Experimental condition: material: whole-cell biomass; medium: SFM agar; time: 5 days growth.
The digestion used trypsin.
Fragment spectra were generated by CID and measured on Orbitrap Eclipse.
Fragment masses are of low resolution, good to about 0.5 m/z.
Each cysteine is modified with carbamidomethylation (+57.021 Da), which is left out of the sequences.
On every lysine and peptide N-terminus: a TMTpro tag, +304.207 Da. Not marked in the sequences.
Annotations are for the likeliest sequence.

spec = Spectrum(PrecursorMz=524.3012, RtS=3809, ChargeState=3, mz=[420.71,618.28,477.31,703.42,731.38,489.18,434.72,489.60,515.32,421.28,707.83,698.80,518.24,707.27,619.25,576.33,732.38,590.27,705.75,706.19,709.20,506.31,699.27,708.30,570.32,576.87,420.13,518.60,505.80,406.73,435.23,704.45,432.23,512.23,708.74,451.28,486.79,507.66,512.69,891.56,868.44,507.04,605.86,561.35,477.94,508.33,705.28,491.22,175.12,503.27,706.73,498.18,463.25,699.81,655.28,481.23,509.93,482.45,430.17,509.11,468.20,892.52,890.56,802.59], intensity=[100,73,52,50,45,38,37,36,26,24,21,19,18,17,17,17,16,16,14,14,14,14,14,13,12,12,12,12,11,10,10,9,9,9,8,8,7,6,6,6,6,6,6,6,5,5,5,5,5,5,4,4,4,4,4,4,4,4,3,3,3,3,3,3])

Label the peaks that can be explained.
y_1 +R 175.12, y_4 +AVS 432.23, y_6 +GE 618.28, y_7 +L 731.38, y_8 +H 868.44, y_8++ 434.72, y_11++ +VAL 576.33, b_1 +D 420.13, b_3 +VA 590.27, b_4 +L 703.42, b_5++ +H 420.71, b_6++ +L 477.31, b_7++ +G 505.80, b_8++ +E 570.32, b_9++ +A 605.86, b_10++ +V 655.28, b_11++ +S 698.80, precursor-H2O+++ 518.60, y_6 isotope 619.25, b_4 isotope 704.45, y_7 isotope 732.38

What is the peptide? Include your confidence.
DVALHLGEAVSR
Match confidence: confident